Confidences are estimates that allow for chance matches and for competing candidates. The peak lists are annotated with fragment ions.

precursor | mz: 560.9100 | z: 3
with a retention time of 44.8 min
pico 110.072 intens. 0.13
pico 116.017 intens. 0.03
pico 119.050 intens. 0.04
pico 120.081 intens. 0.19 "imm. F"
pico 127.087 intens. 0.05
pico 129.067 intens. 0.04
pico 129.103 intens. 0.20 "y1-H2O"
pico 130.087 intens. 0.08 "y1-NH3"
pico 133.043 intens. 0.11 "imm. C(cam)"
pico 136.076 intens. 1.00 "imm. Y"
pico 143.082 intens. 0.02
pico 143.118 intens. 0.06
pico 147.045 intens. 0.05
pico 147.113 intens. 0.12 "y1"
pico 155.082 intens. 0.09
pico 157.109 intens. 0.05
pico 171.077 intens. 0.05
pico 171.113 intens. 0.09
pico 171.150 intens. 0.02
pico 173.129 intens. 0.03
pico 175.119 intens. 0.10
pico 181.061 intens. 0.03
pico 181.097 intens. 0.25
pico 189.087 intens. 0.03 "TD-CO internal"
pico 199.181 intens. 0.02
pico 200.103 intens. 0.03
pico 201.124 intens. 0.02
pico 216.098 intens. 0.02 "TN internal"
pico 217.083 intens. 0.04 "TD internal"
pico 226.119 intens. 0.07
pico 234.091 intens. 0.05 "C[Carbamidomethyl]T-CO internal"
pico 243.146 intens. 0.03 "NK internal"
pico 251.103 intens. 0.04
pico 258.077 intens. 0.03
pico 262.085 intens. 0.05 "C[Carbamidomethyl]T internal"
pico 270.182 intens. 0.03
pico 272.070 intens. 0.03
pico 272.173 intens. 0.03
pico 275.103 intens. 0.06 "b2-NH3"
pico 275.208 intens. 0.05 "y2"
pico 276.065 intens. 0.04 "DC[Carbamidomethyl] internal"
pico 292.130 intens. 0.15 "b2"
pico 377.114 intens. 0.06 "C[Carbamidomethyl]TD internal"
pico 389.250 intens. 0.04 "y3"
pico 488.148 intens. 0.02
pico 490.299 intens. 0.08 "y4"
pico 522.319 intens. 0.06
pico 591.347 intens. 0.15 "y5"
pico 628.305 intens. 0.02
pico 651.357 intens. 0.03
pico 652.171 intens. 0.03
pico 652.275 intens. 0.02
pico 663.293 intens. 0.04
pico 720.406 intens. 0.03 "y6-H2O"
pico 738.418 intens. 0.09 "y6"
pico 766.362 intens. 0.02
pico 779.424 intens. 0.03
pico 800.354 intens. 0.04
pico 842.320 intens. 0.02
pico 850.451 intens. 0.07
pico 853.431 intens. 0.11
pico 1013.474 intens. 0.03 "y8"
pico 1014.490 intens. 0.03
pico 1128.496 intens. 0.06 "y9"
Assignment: YQC[Carbamidomethyl]TDC[Carbamidomethyl]DFTTNKK
Probability: 90%
PTMs: carbamidomethylation on C3 and carbamidomethylation on C6
Elemental formula: C69H105N19O26S2
Monoisotopic mass: 1679.6920 Da
Matched intensity: 58%
Bonds covered: 9 of 12
From protein: Zinc finger protein 711 (ZNF711, Q9Y462)

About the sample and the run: Derived from Homo sapiens. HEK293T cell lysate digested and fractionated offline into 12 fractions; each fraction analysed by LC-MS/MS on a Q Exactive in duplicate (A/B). Peptides were generated by digestion with trypsin. Ions fragmented via HCD.